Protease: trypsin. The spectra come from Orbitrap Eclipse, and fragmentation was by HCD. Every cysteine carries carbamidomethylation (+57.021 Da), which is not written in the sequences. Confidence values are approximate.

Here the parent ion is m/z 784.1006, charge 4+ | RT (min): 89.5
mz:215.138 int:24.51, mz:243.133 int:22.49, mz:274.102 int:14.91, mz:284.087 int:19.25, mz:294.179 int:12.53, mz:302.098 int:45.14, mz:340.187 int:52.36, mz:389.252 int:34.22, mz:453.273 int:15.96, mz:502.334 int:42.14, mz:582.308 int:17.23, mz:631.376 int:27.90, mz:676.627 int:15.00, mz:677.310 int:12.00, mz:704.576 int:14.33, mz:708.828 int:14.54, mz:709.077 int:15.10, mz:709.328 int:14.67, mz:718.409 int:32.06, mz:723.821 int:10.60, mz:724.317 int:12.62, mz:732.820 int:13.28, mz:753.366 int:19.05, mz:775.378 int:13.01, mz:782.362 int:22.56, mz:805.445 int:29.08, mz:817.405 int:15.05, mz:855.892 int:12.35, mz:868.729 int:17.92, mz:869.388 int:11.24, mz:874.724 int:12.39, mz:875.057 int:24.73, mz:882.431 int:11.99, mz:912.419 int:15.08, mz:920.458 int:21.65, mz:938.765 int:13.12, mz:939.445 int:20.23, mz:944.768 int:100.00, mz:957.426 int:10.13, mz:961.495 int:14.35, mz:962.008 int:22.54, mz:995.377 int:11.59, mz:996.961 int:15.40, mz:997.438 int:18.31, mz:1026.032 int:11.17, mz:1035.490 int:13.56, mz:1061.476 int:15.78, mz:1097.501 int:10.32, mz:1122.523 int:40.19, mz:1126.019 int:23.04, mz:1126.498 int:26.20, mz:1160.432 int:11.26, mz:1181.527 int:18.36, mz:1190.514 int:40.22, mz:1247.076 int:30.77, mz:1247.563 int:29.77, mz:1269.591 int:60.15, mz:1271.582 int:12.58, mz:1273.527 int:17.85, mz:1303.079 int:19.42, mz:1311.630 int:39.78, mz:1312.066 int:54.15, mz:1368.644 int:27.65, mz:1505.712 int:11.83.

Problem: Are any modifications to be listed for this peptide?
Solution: None.

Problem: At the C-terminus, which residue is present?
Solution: Arginine, symbol R.

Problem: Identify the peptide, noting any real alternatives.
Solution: DGEPIEIEEEDDEKHVFSDDSSELTIR
ID confidence: very strong

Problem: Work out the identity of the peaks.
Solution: int(LT) at 215.138, int(IE) at 243.133, a(3) at 274.102, b(3)-H2O at 284.087, b(3) at 302.098, int(EPI) at 340.187, y(3) at 389.252, int(PIEI) at 453.273, y(4) at 502.334, int(PIEIE) at 582.308, y(5) at 631.376, y(24)++++ at 708.828, y(24)++++ M+1 at 709.077, y(24)++++ M+2 at 709.328, y(6) at 718.409, y(13)++ at 753.366, y(7) at 805.445, y(14)++ at 817.405, y(22)+++ at 874.724, y(22)+++ M+1 at 875.057, y(23)+++ at 912.419, y(8) at 920.458, y(16)++ at 939.445, y(24)+++ at 944.768, y(17)++ at 996.961, b(17)-H2O++ at 997.438, y(9) at 1035.490, y(18)++ at 1061.476, y(10) at 1122.523, y(19)++ at 1126.019, y(20)-H2O++ at 1181.527, y(20)++ at 1190.514, y(21)++ at 1247.076, y(11) at 1269.591, y(22)-NH3++ at 1303.079, y(12) at 1368.644, y(13) at 1505.712